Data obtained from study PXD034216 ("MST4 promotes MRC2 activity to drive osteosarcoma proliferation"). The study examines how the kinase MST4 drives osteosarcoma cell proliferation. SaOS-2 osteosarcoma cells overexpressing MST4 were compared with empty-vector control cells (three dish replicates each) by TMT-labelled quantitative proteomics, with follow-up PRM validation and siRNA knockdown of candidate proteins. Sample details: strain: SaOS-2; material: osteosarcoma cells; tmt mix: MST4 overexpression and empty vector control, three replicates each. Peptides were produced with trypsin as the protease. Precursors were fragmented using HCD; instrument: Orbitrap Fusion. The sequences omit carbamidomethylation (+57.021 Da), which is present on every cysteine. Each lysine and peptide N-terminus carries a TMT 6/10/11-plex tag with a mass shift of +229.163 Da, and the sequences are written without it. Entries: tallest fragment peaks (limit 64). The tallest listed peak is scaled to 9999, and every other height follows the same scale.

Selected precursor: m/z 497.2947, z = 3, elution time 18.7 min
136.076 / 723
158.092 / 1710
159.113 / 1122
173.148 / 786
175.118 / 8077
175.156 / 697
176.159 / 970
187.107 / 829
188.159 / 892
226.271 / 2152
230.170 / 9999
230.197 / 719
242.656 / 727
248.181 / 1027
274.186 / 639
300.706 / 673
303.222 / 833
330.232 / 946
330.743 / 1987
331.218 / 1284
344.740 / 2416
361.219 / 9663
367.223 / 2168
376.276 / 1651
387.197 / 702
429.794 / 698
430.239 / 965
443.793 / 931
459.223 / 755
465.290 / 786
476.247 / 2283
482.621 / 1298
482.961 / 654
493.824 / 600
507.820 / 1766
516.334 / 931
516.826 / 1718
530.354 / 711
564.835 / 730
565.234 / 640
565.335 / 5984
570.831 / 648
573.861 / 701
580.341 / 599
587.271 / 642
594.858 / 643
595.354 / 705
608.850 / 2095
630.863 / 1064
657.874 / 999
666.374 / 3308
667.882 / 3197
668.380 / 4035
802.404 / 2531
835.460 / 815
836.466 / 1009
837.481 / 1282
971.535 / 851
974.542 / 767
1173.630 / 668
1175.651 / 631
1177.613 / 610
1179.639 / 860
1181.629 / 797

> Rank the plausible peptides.
TKPTQN(deam)SVR
Chance of being right: 0.99

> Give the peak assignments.
m/z 158.092: y1-NH3+
m/z 159.113: internal SV-CO
m/z 175.118: y1+
m/z 187.107: internal SV
m/z 230.170: tag ion
m/z 274.186: y2+
m/z 303.222: a1+
m/z 331.218: b1+
m/z 344.740: b2++
m/z 361.219: y3+
m/z 443.793: b4++
m/z 459.223: y4-NH3+
m/z 476.247: y4+
m/z 507.820: b5++
m/z 565.335: b6++
m/z 580.341: y8++
m/z 587.271: y5-NH3+
m/z 608.850: b7++
m/z 802.404: y7+

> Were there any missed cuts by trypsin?
Missed sites: 0.